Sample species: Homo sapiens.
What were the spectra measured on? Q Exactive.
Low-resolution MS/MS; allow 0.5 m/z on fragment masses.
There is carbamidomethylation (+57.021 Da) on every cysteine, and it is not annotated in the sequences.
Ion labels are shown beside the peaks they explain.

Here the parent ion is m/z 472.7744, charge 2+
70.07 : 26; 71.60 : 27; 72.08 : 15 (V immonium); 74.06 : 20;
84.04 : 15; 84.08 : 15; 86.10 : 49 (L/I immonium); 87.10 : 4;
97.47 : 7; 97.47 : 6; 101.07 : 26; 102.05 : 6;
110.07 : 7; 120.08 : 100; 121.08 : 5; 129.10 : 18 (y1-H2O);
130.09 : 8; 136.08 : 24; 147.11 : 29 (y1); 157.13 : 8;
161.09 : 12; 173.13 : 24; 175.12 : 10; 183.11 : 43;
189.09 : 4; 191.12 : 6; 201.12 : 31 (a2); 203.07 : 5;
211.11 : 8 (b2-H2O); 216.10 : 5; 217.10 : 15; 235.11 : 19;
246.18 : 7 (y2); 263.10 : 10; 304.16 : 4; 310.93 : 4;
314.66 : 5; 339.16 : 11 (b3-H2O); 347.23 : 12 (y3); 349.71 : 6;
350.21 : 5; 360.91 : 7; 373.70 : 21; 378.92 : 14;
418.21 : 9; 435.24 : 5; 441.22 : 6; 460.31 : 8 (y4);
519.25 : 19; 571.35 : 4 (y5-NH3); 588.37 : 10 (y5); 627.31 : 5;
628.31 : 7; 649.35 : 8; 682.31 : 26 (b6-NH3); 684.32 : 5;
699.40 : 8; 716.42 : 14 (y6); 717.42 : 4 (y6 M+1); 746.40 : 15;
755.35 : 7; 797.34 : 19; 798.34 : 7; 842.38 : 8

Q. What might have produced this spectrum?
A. EVQQLTVK (0.90)

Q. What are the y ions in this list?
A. y1, y2, y3, y4, y5 and y6.